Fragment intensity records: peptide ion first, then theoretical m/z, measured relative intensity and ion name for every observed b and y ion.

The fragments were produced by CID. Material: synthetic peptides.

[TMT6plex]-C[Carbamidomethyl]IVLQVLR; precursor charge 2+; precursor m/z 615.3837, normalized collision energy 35
175.119 = 221 y1
288.203 = 105 y2
387.271 = 84 y3
390.201 = 526 b1
503.285 = 421 b2
515.330 = 137 y4
602.353 = 821 b3
628.414 = 263 y5
715.437 = 411 b4
727.482 = 568 y6
840.567 = 705 y7
843.496 = 1000 b5
942.564 = 884 b6
1055.648 = 905 b7

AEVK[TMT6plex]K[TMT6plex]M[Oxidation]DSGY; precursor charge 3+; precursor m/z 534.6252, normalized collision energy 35
182.081 = 469 y1
201.087 = 844 b2
239.103 = 156 y2
300.155 = 62 b3
326.135 = 125 y3
329.210 = 94 b4²⁺
441.162 = 219 y4
473.231 = 188 y6²⁺
507.839 = 1000 b5²⁺
581.357 = 969 b6²⁺
588.197 = 188 y5
638.870 = 562 b7²⁺
651.860 = 625 y7²⁺
657.413 = 156 b4
682.386 = 906 b8²⁺
701.394 = 812 y8²⁺
710.897 = 844 b9²⁺
765.916 = 31 y9²⁺
945.455 = 125 y6

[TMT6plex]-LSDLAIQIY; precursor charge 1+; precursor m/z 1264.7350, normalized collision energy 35
430.286 = 20 b2
545.313 = 340 b3
658.397 = 220 b4
729.434 = 580 b5
842.518 = 680 b6
970.577 = 1000 b7
1083.661 = 910 b8

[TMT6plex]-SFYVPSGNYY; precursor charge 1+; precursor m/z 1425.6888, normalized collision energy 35
464.271 = 120 b2
627.334 = 560 b3
700.294 = 170 y6
726.402 = 1000 b4
799.362 = 40 y7
823.455 = 20 b5
910.487 = 50 b6
967.509 = 40 b7
1081.552 = 190 b8
1244.615 = 270 b9

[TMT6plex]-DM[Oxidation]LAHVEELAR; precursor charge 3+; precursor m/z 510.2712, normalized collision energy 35
175.119 = 48 y1
345.197 = 143 b1
359.240 = 143 y3
407.210 = 1000 b5²⁺
427.230 = 381 y7²⁺
456.744 = 143 b6²⁺
488.283 = 238 y4
492.233 = 190 b2
521.265 = 143 b7²⁺
585.787 = 238 b8²⁺
592.808 = 190 y10²⁺
605.317 = 190 b3
617.325 = 952 y5
642.329 = 95 b9²⁺
676.354 = 619 b4
677.847 = 238 b10²⁺
716.394 = 810 y6
813.413 = 48 b5
853.453 = 190 y7

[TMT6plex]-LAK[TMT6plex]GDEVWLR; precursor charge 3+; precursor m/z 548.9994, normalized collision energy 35
175.119 = 80 y1
288.203 = 10 y2
343.254 = 50 b1
386.278 = 60 b3²⁺
414.291 = 50 b2
472.302 = 1000 b5²⁺
474.282 = 30 y3
536.824 = 450 b6²⁺
573.351 = 180 y4
586.358 = 530 b7²⁺
616.353 = 60 y8²⁺
651.872 = 240 y9²⁺
679.398 = 450 b8²⁺
702.393 = 360 y5
735.940 = 320 b9²⁺
817.420 = 10 y6
874.442 = 30 y7